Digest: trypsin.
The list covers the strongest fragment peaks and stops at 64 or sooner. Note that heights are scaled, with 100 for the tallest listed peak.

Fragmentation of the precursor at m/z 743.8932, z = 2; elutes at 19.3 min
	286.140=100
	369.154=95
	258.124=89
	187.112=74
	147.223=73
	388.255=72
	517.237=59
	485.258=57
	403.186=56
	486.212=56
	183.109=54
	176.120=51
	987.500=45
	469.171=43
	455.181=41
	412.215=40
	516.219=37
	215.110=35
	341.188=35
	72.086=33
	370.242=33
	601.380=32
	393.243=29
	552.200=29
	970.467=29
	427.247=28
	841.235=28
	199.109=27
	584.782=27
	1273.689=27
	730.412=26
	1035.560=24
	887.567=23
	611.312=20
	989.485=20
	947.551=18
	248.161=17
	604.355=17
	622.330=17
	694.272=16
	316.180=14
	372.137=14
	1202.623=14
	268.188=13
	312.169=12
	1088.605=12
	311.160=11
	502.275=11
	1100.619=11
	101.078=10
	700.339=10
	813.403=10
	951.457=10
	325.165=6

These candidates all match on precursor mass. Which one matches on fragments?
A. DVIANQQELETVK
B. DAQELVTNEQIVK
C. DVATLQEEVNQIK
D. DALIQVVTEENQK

Option C.

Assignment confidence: confident
Fragment assignments: 187.112 [a2]; 215.110 [b2]; 286.140 [b3]; 370.242 [y3-H2O]; 388.255 [y3]; 485.258 [y4-NH3]; 601.380 [y5]; 611.312 [b6-NH3]; 730.412 [y6]; 970.467 [y8-NH3]; 987.500 [y8]; 1100.619 [y9]